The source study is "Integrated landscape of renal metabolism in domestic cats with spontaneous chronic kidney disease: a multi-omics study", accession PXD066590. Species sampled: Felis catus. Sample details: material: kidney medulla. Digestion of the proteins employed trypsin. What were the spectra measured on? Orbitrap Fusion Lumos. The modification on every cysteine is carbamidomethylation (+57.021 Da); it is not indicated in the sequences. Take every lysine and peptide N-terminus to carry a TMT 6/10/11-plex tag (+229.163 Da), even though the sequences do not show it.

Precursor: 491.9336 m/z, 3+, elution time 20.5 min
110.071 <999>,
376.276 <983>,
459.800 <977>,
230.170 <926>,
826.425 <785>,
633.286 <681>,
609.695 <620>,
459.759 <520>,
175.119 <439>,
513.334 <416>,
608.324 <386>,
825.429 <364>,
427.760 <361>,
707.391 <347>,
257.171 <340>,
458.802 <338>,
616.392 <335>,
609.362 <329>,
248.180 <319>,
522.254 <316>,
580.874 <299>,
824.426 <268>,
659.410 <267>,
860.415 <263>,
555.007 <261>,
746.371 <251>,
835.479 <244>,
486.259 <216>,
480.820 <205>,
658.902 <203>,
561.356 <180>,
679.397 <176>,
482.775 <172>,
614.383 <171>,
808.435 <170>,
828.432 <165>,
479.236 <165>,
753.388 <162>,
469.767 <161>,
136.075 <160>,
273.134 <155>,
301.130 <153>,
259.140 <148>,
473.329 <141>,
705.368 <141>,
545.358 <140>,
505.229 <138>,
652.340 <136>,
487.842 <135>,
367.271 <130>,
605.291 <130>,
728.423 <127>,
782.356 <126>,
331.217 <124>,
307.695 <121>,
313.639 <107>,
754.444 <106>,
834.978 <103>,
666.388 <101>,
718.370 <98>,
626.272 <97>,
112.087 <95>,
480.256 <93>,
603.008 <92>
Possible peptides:
* DCQLNTHK	firm, 99%
PTMs: only the fixed ones | Chemical formula: C56[13C]8H106N16[15N]2O19S | Error: -1.5 ppm | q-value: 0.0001 | From protein: Tripartite motif containing 28 (TRIM28, A0ABI8AP92) | Species: Felis catus | Precursor neutral mass: 1472.779 Da
Peak annotations:
110.071 <999> [immonium H],
376.276 <983> [y1],
459.800 <977> [?],
230.170 <926> [intact tag],
826.425 <785> [?],
633.286 <681> [b3],
609.695 <620> [?],
459.759 <520> [?],
175.119 <439> [?],
513.334 <416> [y2],
608.324 <386> [?],
825.429 <364> [?],
427.760 <361> [?],
707.391 <347> [?],
257.171 <340> [y2++],
458.802 <338> [?],
616.392 <335> [?],
609.362 <329> [?],
248.180 <319> [?],
522.254 <316> [?],
580.874 <299> [?],
824.426 <268> [?],
659.410 <267> [?],
860.415 <263> [b5],
555.007 <261> [?],
746.371 <251> [b4],
835.479 <244> [?],
486.259 <216> [precursor-NH3+++],
480.820 <205> [?],
658.902 <203> [?],
561.356 <180> [?],
679.397 <176> [?],
482.775 <172> [?],
614.383 <171> [y3],
808.435 <170> [?],
828.432 <165> [?],
479.236 <165> [?],
753.388 <162> [?],
469.767 <161> [?],
136.075 <160> [?],
273.134 <155> [?],
301.130 <153> [?],
259.140 <148> [?],
473.329 <141> [?],
705.368 <141> [?],
545.358 <140> [?],
505.229 <138> [b2],
652.340 <136> [?],
487.842 <135> [?],
367.271 <130> [?],
605.291 <130> [a3],
728.423 <127> [y4],
782.356 <126> [?],
331.217 <124> [?],
307.695 <121> [y3++],
313.639 <107> [?],
754.444 <106> [?],
834.978 <103> [?],
666.388 <101> [?],
718.370 <98> [a4],
626.272 <97> [?],
112.087 <95> [?],
480.256 <93> [?],
603.008 <92> [?]